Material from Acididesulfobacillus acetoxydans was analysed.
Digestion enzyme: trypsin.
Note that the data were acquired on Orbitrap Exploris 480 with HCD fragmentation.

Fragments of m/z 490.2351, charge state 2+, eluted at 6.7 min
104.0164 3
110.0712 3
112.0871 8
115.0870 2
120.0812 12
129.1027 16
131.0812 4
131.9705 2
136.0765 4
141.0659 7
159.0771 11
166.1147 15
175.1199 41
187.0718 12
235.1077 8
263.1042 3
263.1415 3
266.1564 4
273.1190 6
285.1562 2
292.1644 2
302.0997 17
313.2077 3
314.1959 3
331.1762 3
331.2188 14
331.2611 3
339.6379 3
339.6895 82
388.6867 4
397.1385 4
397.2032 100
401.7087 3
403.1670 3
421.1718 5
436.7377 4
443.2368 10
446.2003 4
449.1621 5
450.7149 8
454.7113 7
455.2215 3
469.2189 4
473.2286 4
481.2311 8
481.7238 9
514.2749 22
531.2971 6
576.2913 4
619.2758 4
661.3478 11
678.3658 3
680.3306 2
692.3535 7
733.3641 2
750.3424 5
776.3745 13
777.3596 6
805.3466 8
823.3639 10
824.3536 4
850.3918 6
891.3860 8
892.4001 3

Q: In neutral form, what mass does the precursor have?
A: 978.456 Da [(m/z − 1.00728) × 2].

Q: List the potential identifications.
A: ADDFAERR
Match confidence: very strong

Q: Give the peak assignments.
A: 112.09 imm(R-NH3); 120.08 imm(F); 159.08 a2; 175.12 y1; 187.07 b2; 235.11 DF-CO internal; 263.10 DF internal; 266.16 y4^2+; 302.10 b3; 313.21 y2-H2O; 314.20 y2-NH3; 331.18 y5-NH3^2+; 331.22 y2; 339.69 y5^2+; 388.69 y6-NH3^2+; 397.20 y6^2+; 421.17 a4; 443.24 y3-NH3; 446.20 y7-NH3^2+; 449.16 b4; 454.71 y7^2+; 481.23 parent-H2O^2+; 481.72 parent-NH3^2+; 514.27 y4-NH3; 531.30 y4; 661.35 y5-NH3; 678.37 y5; 776.37 y6-NH3; 805.35 b7; 891.39 y7-NH3

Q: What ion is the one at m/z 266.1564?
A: At m/z 266.1564: y4^2+, corresponding to the last 4 residues (AERR), charge 2+.